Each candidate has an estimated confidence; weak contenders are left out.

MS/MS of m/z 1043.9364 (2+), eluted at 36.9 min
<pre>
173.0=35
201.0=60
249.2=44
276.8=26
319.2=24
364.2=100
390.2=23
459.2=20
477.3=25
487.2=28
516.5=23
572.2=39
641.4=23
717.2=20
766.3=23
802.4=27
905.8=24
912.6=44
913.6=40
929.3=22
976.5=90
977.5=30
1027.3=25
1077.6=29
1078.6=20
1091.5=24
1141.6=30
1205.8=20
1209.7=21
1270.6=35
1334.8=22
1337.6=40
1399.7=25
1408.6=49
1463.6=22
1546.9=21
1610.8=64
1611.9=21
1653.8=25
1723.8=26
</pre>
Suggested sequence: EAYADEAEMFQMVHEMR
Match probability: 90%
Modified residues: none
Chemical formula: C88H131N23O30S3
Calculated mass: 2085.8594 Da
Explained intensity: 33%
Cleavages seen: 7 of 16
Observed mass: 2085.858 Da
Assignments: 173.0 -> a2, 201.0 -> b2, 364.2 -> b3, 572.2 -> y4, 802.4 -> y6, 1077.6 -> y8, 1078.6 -> y8 13C, 1337.6 -> y10, 1408.6 -> y11, 1723.8 -> y14

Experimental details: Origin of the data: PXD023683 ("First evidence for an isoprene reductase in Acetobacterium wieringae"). The sample: organism: enrichment culture (Acetobacterium wieringae and Comamonas sp.); material: cells; medium: H2/bicarbonate minimal medium; treatment: isoprene; time: 10 days. The digestion used trypsin. Which instrument and fragmentation? Orbitrap Fusion Lumos and HCD. Fragment masses are of low resolution, good to about 0.5 m/z.